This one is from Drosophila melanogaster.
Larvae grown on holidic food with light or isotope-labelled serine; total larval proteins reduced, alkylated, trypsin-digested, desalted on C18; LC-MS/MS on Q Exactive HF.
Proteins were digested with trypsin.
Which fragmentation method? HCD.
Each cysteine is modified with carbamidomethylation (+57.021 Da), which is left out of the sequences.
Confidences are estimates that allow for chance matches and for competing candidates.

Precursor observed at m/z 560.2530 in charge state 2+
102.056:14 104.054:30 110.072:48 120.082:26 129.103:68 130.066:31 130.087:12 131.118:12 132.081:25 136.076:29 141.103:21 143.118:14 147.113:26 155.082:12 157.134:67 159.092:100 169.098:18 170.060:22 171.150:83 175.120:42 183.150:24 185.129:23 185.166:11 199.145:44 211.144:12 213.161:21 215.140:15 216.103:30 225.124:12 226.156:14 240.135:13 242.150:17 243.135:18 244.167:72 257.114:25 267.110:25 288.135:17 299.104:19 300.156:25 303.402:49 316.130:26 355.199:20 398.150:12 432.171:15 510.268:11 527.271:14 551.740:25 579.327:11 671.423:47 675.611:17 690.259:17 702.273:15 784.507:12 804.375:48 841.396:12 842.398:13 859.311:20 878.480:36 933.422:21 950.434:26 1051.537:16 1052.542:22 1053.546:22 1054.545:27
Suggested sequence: WEYMHEPK [0.99]
Formula: C52H70N12O14S; Precursor mass error: +5.3 ppm; Matched intensity: 36%; Bonds covered: 5 of 7; From protein: Oxygen-dependent coproporphyrinogen-III oxidase (Coprox, Q9V3D2); Position in protein: 364-371; Taxon: Drosophila melanogaster
Peak labels:
y1 +K 147.11
y2 +P 244.17
y4 +HE 510.27
y6 +YM 804.38
y7 +E 933.42
b2 +WE 316.13
y1-H2O 129.10
y1-NH3 130.09
y2-H2O 226.16
y3-H2O 355.20
a2 288.14
p-NH3^2 551.74
int(MHE) 398.15
int(YMH) 432.17
imm E 102.06
imm M 104.05
imm H 110.07
imm Y 136.08
imm W 159.09